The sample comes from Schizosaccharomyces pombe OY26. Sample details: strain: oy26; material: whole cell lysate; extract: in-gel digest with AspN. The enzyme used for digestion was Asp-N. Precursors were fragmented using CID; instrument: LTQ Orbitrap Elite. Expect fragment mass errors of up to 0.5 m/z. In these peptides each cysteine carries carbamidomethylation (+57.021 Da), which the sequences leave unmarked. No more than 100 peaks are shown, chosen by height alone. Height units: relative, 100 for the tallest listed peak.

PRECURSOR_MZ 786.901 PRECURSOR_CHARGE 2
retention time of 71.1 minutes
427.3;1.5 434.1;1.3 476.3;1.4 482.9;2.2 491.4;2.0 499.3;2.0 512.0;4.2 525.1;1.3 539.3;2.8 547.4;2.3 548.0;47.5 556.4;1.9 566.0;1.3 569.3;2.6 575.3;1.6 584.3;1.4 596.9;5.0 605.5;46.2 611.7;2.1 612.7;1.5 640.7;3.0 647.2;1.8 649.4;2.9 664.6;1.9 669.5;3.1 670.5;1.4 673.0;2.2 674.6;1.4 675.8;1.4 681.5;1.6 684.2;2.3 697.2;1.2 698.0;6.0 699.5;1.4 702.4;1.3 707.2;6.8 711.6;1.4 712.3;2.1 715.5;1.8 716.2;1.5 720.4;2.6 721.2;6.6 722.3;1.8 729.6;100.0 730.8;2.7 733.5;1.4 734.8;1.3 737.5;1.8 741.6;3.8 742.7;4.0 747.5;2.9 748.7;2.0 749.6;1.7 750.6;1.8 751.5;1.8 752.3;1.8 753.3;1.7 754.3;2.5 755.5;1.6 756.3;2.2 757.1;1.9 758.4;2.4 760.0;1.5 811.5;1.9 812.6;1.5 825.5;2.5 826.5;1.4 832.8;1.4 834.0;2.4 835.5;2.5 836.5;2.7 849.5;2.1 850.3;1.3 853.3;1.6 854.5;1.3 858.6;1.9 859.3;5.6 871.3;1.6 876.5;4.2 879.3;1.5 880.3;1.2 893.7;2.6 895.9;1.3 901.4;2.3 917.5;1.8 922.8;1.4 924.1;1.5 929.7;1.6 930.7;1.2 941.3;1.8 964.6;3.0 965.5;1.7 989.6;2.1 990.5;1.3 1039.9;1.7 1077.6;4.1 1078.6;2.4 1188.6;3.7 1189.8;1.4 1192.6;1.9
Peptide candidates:
1. DIRAQIRQIDQGC [99%]
PTMs: only the fixed ones; Formula: C63H109N23O22S; Matched intensity: 54%; Source protein: ATP-dependent RNA helicase ded1 (ded1, O13370); Protein positions: 294-306; Organism: Schizosaccharomyces pombe
Assignments:
720.4 y6
876.5 y7
989.6 y8
1188.6 y10
729.6 y12++
548.0 b9++
605.5 b10++
835.5 b7-H2O
836.5 b7-NH3
964.6 b8-NH3
965.5 b8-NH3 isotope
990.5 y8 isotope
1189.8 y10 isotope